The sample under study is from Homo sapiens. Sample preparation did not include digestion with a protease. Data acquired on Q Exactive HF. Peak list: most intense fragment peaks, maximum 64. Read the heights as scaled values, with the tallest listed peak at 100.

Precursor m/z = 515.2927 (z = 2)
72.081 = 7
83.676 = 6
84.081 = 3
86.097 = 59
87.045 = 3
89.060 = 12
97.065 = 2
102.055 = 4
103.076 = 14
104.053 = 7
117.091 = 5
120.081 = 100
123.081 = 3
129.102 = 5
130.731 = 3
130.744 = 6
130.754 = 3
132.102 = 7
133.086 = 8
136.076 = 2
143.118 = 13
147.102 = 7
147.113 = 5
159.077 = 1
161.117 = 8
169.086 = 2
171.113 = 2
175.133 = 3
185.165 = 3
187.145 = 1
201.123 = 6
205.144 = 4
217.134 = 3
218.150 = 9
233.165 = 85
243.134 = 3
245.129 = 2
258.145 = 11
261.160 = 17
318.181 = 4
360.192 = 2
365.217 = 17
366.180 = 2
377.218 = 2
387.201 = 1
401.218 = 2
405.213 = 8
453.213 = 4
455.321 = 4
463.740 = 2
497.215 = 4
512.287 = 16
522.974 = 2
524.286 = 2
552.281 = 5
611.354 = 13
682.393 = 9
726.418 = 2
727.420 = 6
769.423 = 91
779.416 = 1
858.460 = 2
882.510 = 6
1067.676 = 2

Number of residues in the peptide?
It has 9 residues.

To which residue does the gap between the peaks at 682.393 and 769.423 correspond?
Spacing 87.030 -> serine (S), residue mass 87.032.

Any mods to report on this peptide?
None.

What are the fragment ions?
147.113 [y1 +K] | 218.150 [y2 +A] | 365.217 [y3 +F] | 512.287 [y4 +F] | 611.354 [y5 +V] | 682.393 [y6 +A] | 769.423 [y7 +S] | 882.510 [y8 +L] | 261.160 [b2 +FL] | 129.102 [y1-H2O] | 201.123 [y2-NH3] | 401.218 [b4-H2O] | 233.165 [a2] | 143.118 [int. AV-CO] | 159.077 [int. SA] | 171.113 [int. AV] | 258.145 [int. SAV] | 318.181 [int. AVF] | 366.180 [int. FFA] | 405.213 [int. SAVF] | 72.081 [imm V] | 84.081 [imm K-NH3] | 86.097 [imm L/I] | 120.081 [imm F]

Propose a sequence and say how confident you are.
1. FLSAVFFAK, probability 99%

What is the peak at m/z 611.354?
m/z 611.354 is identified as y5, representing the last 5 residues (VFFAK), charge 1+.